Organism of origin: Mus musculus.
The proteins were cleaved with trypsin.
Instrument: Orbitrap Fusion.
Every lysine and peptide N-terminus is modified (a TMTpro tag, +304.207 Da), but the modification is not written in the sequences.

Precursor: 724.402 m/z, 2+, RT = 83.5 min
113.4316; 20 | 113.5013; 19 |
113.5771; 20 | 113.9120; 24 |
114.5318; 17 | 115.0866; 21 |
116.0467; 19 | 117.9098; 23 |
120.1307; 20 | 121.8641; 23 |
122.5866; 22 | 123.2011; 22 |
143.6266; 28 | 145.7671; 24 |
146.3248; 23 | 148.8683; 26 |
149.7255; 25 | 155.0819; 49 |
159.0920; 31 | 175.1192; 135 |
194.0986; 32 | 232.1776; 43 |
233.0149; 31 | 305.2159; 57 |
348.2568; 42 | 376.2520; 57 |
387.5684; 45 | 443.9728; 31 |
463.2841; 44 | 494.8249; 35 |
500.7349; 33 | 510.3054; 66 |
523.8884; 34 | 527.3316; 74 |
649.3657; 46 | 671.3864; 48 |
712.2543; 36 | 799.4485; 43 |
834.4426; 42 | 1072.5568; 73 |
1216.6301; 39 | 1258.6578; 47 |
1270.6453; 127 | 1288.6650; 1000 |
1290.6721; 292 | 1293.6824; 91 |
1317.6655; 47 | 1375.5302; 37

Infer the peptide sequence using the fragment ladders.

With m/z 724.402 and charge 2+, the precursor has a neutral mass of 1446.789 Da.

Reading from the C-terminal end, the y series starts at water plus a proton (19.018):
y1 175.1192: +156.1014 = R
y ion 527.3316: +352.2124 = a gap that this step does not resolve
y ion 671.3864: +144.0548 = possibly G + S (order not shown)
y ion 799.4485: +128.0621 = Q
y ion 1072.5568: +273.1083 = possibly S + W (order not shown)
From the last y ion to the intact peptide (MH+): 375.24 = A with the terminal +304.21

Starting from a proton (1.007), the b series reads from the N-terminus:
b1 376.2520: +375.2447 = A with the terminal +304.21
b2 463.2841: +87.0321 = S
b3 649.3657: +186.0816 = W
b5 834.4426: +185.0769 = possibly A + N, or G + Q (order not shown)

Between the cleavages of b 834.4426 and y 671.3864, by the precursor mass: 57.02 = G
Between the cleavages of b 834.4426 and y 527.3316, by the precursor mass: 87.03 = S

From these steps alone: ASWQGS(352.2124 Da)R.

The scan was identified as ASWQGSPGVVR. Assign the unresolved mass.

Gap 352.2124 -> PGVV (352.211)
Its calculated mass is 1446.790 Da, and the precursor gives 1446.789.

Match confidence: high, 99%
Assigned peaks:
ion	m/z
y1	175.1192
y5	527.3316
y10	1072.5568
y5-NH3	510.3054
b1	376.2520
tag ion	305.2159
y7	671.3864
b3	649.3657
b2	463.2841
y8	799.4485
b5	834.4426
a1	348.2568
W immonium	159.0920